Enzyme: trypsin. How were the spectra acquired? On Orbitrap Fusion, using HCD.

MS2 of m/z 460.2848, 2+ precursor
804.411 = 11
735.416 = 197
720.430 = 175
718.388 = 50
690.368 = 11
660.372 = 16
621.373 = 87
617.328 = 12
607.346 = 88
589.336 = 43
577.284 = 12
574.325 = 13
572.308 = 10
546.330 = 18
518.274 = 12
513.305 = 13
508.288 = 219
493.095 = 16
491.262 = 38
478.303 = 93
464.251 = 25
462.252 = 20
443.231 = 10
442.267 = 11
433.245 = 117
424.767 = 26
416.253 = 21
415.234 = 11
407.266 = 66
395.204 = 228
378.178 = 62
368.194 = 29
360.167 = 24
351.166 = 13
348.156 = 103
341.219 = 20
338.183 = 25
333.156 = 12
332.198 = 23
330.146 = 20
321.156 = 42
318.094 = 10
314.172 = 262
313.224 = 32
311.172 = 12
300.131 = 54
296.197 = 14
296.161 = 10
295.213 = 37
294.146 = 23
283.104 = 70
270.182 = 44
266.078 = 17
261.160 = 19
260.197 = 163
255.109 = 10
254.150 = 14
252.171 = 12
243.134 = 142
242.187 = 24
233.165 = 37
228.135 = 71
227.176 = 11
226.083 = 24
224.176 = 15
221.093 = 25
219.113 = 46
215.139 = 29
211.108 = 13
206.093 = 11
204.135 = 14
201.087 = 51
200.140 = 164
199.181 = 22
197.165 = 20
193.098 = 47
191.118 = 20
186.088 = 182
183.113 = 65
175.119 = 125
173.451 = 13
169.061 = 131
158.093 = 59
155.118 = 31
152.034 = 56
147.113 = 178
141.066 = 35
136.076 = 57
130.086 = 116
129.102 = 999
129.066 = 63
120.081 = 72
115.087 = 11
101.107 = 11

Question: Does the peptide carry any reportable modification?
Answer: Modifications to report: none.

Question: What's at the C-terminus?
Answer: Lysine (K)

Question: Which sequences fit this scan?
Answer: AKLEAFIK [almost certain]

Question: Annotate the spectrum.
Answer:
147.113,y1
260.197,y2
407.266,y3
478.303,y4
607.346,y5
720.430,y6
424.767,y7++
200.140,b2
313.224,b3
442.267,b4
513.305,b5
660.372,b6
129.102,y1-H2O
130.086,y1-NH3
242.187,y2-H2O
589.336,y5-H2O
416.253,y7-NH3++
183.113,b2-NH3
295.213,b3-H2O
296.197,b3-NH3
296.161,internal LEA-H2O
314.172,internal LEA
330.146,internal EAF-H2O
332.198,internal AFI
348.156,internal EAF
101.107,imm K
120.081,imm F
Apparently also in the isolation window: GQNLLGYR, 2+, precursor 460.75. Ions: y1 175.119, b2 186.088, b3 300.131, y2 338.183, y3 395.204, y4 508.288, y5 621.373, y6 735.416